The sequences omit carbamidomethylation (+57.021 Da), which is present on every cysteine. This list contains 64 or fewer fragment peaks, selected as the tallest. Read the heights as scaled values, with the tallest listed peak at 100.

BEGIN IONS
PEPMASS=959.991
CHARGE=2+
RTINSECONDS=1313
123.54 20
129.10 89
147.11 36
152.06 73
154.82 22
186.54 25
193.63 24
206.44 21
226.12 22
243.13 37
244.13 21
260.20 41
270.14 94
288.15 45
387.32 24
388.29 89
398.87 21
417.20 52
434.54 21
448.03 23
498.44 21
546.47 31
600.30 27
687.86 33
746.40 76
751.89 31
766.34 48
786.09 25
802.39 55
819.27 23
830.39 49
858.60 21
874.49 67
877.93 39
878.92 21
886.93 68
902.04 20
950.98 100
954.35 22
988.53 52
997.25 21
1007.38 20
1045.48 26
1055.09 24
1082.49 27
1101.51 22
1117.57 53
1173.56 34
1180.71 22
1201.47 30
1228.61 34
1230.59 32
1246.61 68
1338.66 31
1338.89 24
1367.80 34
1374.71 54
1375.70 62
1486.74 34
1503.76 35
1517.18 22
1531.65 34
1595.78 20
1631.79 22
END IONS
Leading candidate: SSIEQKEENKGGEDKLK
Posterior probability: 0.99
Chemical formula: C79H135N23O32
Backbone bonds with an ion: 12 of 16
Neutral mass: 1917.967 Da
Residues whose order the peaks leave open: S1-I3, G12-D14
Interpreted peaks: y1-H2O (129.10), y1 (147.11), internal IE (243.13), internal DK (244.13), y2 (260.20), b3-H2O (270.14), b3 (288.15), y3 (388.29), b4 (417.20), y12++ (687.86), y7 (746.40), y13++ (751.89), b14++ (766.34), b7 (802.39), b15++ (830.39), y8 (874.49), b16-H2O++ (877.93), b16++ (886.93), parent-H2O++ (950.98), y9 (988.53), b9 (1045.48), y10 (1117.57), b10 (1173.56), y11-H2O (1228.61), b11 (1230.59), y11 (1246.61), y12 (1374.71), y12 isotope (1375.70)

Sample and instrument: organism=Homo sapiens. Conditions of this sample: clinical group: histologically normal; time: fetal; material: testis; extract: basic reversed-phase peptide fractionation; method: basic reversed-phase fractionation, LTQ Orbitrap Elite; fraction: 19. For these spectra the fragmentation method was HCD.